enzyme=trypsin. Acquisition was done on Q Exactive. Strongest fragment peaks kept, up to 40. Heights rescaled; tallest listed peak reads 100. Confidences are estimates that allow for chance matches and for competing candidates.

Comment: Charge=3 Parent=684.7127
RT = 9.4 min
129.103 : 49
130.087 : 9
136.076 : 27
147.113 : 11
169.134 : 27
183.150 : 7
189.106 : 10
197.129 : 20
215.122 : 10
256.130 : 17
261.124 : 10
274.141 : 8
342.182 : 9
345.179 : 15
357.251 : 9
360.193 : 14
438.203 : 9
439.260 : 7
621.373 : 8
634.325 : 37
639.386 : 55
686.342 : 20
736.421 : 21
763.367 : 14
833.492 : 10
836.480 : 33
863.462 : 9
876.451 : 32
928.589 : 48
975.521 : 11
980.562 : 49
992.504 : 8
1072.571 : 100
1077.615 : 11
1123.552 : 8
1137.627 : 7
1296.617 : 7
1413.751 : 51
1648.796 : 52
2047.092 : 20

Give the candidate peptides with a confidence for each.
KAAPASIPPFPVLEPVTSCK
Confidence in the match: confident
Could also be: none

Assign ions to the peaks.
y1-18 at 129.10 | y1-17 at 130.09 | y1 at 147.11 | int. PV-28 at 169.13 | int. PV at 197.13 | int. PAS at 256.13 | int. PPF at 342.18 | y4 at 438.20 | int. PVLE at 439.26 | b7-18 at 621.37 | y6 at 634.33 | b7 at 639.39 | y7 at 763.37 | b9 at 833.49 | y8 at 876.45 | y9 at 975.52 | b10 at 980.56 | y10 at 1072.57 | b11 at 1077.62 | y13 at 1413.75

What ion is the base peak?
The ion at m/z 1072.571 is y10, corresponding to the last 10 residues (PVLEPVTSCK), charge 1+.